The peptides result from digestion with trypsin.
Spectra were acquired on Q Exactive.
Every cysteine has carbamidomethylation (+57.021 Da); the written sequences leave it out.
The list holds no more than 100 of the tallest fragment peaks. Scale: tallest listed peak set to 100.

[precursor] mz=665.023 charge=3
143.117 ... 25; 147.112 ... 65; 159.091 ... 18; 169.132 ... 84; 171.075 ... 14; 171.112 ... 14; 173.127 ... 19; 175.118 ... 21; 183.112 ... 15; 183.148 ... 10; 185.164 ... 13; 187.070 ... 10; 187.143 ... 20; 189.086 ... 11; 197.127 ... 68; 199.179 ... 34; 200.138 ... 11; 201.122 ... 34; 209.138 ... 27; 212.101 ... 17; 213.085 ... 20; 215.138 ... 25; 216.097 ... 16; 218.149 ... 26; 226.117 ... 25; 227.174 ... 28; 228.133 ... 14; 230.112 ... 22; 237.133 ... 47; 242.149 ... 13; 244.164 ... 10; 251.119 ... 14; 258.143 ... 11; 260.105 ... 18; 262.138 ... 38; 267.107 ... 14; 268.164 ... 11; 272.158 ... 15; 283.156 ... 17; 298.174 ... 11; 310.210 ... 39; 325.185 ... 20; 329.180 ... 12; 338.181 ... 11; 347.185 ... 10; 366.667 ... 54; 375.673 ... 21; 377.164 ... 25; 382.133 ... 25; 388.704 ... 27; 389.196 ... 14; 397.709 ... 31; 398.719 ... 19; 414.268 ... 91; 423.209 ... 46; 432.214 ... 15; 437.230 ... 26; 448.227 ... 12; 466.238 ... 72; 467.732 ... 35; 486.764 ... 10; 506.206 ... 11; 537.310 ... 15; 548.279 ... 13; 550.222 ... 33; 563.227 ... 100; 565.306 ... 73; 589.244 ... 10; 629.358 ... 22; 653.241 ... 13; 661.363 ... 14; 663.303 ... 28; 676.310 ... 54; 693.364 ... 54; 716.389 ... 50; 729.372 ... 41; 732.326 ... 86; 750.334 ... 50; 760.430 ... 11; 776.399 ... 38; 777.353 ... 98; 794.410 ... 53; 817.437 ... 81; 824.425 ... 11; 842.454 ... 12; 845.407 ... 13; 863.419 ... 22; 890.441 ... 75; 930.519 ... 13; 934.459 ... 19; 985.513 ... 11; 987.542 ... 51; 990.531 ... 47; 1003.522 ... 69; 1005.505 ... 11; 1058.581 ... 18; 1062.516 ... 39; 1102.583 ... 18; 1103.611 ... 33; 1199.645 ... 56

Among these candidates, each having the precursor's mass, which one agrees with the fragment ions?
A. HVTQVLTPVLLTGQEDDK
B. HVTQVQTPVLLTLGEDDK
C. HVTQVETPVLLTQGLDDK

HVTQVQTPVLLTLGEDDK, candidate B. Matched b and y ions stand at 10 for A, 23 for B and 9 for C.

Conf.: 0.99
Matched peaks: int LG-CO (143.12), y1 (147.11), int PV-CO (169.13), int LG (171.11), int VT-CO (173.13), int VT-H2O (183.11), int GE (187.07), int LT-CO (187.14), y3++ (189.09), int PV (197.13), int LL-CO (199.18), int QV-CO (200.14), int VT (201.12), a2 (209.14), int TQ-H2O (212.10), int LT (215.14), int LL (227.17), int QV (228.13), int TQ (230.11), b2 (237.13), y2 (262.14), int TLG (272.16), b5++ (283.16), int TPV (298.17), int PVL (310.21), int VTQ (329.18), b3 (338.18), b6++ (347.19), y3 (377.16), b7-H2O++ (388.70), b7-NH3++ (389.20), b7++ (397.71), b8-H2O++ (437.23), b4-H2O (448.23), b4 (466.24), b9-H2O++ (486.76), y4 (506.21), a5 (537.31), b5-NH3 (548.28), y5 (563.23), b5 (565.31), y6 (676.31), b6 (693.36), b7-H2O (776.40), y7 (777.35), b7 (794.41), y8 (890.44), y9-H2O (985.51), b9 (990.53), y9 (1003.52), y10 (1102.58), b10 (1103.61), y11 (1199.65)